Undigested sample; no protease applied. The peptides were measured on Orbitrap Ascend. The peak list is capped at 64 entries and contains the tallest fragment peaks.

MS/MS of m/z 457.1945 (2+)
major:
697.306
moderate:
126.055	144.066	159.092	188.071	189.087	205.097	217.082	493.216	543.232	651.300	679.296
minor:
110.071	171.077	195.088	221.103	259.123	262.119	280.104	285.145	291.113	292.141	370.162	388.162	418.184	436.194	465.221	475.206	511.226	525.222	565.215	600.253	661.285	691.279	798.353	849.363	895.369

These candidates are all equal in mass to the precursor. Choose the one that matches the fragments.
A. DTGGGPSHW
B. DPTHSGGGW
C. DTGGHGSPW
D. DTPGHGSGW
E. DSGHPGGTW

Pick D, DTPGHGSGW.

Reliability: secure
Assignments: H immonium at 110.07, W immonium at 159.09, a2 at 189.09, int. GH at 195.09, y1 at 205.10, b2 at 217.08, y2 at 262.12, int. PGH at 292.14, y4-H2O at 388.16, int. PGHGS at 436.19, int. PGHGSG at 493.22, y5-H2O at 525.22, y5 at 543.23, y6 at 600.25, y7-H2O at 679.30, b8-H2O at 691.28, y7 at 697.31, y8 at 798.35